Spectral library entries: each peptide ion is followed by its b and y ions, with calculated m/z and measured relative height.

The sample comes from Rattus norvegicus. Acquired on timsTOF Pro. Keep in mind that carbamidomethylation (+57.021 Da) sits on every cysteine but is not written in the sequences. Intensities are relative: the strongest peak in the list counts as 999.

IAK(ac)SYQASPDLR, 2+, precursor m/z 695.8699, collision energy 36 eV
288.203; 711 "y2"
355.234; 741 "b3"
442.266; 401 "b4"
500.283; 522 "y4"
587.315; 545 "y5"
605.329; 462 "b5"
658.352; 651 "y6"
733.388; 916 "b6"
786.410; 969 "y7"
804.425; 492 "b7"
891.457; 598 "b8"
949.474; 469 "y8"
1036.506; 999 "y9"
1103.537; 530 "b10"
1206.611; 477 "y10"
1216.621; 462 "b11"
1277.648; 538 "y11"

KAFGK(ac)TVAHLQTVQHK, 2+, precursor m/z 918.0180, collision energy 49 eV
284.172; 999 "y2"
412.230; 723 "y3"
511.299; 605 "y4"
574.335; 855 "b5"
612.346; 776 "y5"
675.382; 828 "b6"
740.405; 762 "y6"
845.488; 421 "b8"
853.489; 447 "y7"
982.547; 631 "b9"
990.548; 592 "y8"
1061.585; 657 "y9"
1095.631; 539 "b10"
1160.653; 355 "y10"
1261.701; 618 "y11"
1324.737; 302 "b12"
1423.806; 815 "b13"
1431.807; 880 "y12"

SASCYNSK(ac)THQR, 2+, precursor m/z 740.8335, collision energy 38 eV
303.178; 513 "y2"
406.139; 379 "b4"
440.236; 235 "y3"
541.284; 577 "y4"
569.202; 619 "b5"
683.245; 315 "b6"
711.390; 828 "y5"
770.277; 320 "b7"
798.422; 999 "y6"
912.465; 668 "y7"
940.383; 224 "b8"
1041.431; 475 "b9"
1075.528; 331 "y8"
1178.490; 171 "b10"
1235.559; 262 "y9"
1306.548; 134 "b11"
1322.591; 182 "y10"

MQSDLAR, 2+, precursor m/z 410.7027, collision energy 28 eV
246.156; 134 "y2"
260.106; 327 "b2"
347.138; 294 "b3"
359.240; 386 "y3"
474.267; 504 "y4"
561.299; 764 "y5"
689.358; 999 "y6"

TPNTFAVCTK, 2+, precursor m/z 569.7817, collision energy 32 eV
313.151; 470 "b3"
414.198; 757 "b4"
507.260; 389 "y4"
561.267; 478 "b5"
578.297; 999 "y5"
632.304; 235 "b6"
725.365; 162 "y6"
731.372; 492 "b7"
826.413; 507 "y7"
940.456; 448 "y8"

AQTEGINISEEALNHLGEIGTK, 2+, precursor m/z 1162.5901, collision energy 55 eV
305.182; 489 "y3"
418.266; 630 "y4"
487.215; 445 "b5"
547.309; 500 "y5"
600.299; 945 "b6"
604.330; 673 "y6"
714.342; 228 "b7"
717.414; 684 "y7"
827.426; 999 "b8"
854.473; 586 "y8"
968.516; 510 "y9"
1081.600; 858 "y10"
1243.580; 369 "b12"
1281.680; 521 "y12"

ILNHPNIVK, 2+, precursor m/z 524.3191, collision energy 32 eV
341.218; 811 "b3"
473.308; 893 "y4"
478.277; 482 "b4"
570.361; 999 "y5"
689.373; 165 "b6"
707.420; 764 "y6"
802.457; 576 "b7"
821.463; 270 "y7"
901.525; 341 "b8"

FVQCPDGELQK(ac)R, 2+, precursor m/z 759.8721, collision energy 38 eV
247.144; 591 "b2"
345.224; 381 "y2"
375.203; 999 "b3"
473.283; 951 "y3"
535.233; 398 "b4"
586.367; 634 "y4"
715.410; 360 "y5"
747.313; 236 "b6"
772.431; 172 "y6"
887.458; 258 "y7"
984.511; 924 "y8"
1144.542; 252 "y9"
1174.520; 107 "b10"
1272.600; 349 "y10"

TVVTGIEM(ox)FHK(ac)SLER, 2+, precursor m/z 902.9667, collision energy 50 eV
201.123; 261 "b2"
300.192; 442 "b3"
304.162; 436 "y2"
401.239; 496 "b4"
417.246; 436 "y3"
458.261; 369 "b5"
504.278; 999 "y4"
571.345; 858 "b6"
674.383; 677 "y5"
700.388; 402 "b7"
811.442; 758 "y6"
847.423; 315 "b8"
958.510; 194 "y7"
994.491; 87 "b9"
1105.546; 912 "y8"
1234.589; 389 "y9"
1301.656; 302 "b11"
1347.673; 235 "y10"
1388.688; 429 "b12"
1404.694; 422 "y11"
1505.742; 510 "y12"

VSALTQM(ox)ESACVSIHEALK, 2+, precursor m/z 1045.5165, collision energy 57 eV
260.197; 833 "y2"
331.234; 214 "y3"
460.277; 999 "y4"
472.277; 892 "b5"
597.336; 606 "y5"
600.335; 285 "b6"
710.420; 820 "y6"
797.452; 904 "y7"
876.413; 666 "b8"
896.520; 511 "y8"
1034.482; 321 "b10"
1056.551; 963 "y9"
1127.588; 238 "y10"
1214.620; 250 "y11"
1343.662; 309 "y12"